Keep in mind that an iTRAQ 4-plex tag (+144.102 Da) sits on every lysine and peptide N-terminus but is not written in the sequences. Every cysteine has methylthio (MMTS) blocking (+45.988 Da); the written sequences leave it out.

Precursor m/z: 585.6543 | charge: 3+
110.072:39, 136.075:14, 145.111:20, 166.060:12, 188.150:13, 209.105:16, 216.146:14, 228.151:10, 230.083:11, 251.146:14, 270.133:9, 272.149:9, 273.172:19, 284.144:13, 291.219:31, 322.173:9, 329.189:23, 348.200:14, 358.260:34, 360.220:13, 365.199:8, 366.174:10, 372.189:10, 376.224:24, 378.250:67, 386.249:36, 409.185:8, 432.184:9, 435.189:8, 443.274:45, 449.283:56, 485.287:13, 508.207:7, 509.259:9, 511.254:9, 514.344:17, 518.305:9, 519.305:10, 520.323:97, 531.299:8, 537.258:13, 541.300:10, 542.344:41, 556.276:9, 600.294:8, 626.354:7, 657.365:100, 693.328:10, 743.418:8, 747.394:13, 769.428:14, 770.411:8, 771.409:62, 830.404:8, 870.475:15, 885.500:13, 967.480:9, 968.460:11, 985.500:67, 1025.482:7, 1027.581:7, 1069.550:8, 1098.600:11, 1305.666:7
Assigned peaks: 657.365 b(6), 520.323 y(4), 378.250 y(2), 985.500 b(9), 771.409 b(7), 449.283 y(3), 443.274 b(4), 542.344 b(5), 110.072 imm H, 386.249 b(3), 358.260 a(3), 291.219 y(1), 329.189 y(5)++, 273.172 b(2), 514.344 a(5), 209.105 int. HA, 870.475 b(8), 216.146 b(1), 885.500 y(7), 188.150 a(1), 1098.600 b(10), 541.300 y(9)-NH3++, 366.174 int. DIH, 967.480 b(9)-H2O, 770.411 y(14)++, 743.418 a(7)
Ranked matches:
* AGIGVDNVDIHAASK [confident]
Molecular formula: C70[13C]6H127N21[15N]2O24
Calculated monoisotopic mass: 1753.9566 Da
Precursor mass error: -8.9 ppm
Backbone bonds with an ion: 14 of 14
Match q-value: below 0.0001
Taxon: Acidithiobacillus ferrooxidans

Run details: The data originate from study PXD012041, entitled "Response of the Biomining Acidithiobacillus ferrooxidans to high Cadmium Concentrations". The sample was obtained from Acidithiobacillus ferrooxidans ATCC 53993. Sample details: strain: ATCC 53993; material: cells; itraq mix: control (114), adapted to 100 mM CdSO4 (115), 60 min shock in 75 mM CdSO4 (116). The protease here was trypsin. Acquired on TripleTOF 5600.